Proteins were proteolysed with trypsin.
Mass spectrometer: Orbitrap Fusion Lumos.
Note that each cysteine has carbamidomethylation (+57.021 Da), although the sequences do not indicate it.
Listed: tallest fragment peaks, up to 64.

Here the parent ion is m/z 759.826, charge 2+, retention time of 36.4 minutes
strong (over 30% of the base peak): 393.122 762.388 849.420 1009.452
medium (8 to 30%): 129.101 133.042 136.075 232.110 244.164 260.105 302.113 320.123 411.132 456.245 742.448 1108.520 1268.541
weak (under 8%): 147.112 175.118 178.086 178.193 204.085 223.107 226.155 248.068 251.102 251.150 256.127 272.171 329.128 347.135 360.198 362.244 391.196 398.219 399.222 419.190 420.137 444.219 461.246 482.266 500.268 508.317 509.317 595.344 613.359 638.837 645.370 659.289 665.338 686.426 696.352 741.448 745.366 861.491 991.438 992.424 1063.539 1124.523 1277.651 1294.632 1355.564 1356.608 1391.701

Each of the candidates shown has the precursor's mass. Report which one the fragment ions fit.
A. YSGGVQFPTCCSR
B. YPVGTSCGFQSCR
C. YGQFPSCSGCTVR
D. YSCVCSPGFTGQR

YSCVCSPGFTGQR, choice D. b and y ions that find a matching peak: 4 for A, 3 for B, 2 for C and 12 for D.

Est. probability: 99%
Peak assignments:
  133.042 imm. C(cam)
  136.075 imm. Y
  175.118 y1
  223.107 a2
  232.110 internal-CV-CO
  248.068 internal-SC
  251.102 b2
  260.105 internal-CV
  329.128 internal-SCV-H2O
  347.135 internal-SCV
  360.198 y3
  393.122 b3-H2O
  411.132 b3
  420.137 internal-CVC
  444.219 y4-NH3
  461.246 y4
  665.338 y6
  745.366 y7-NH3
  762.388 y7
  849.420 y8
  991.438 y9-H2O
  992.424 y9-NH3
  1009.452 y9
  1108.520 y10
  1268.541 y11
  1355.564 y12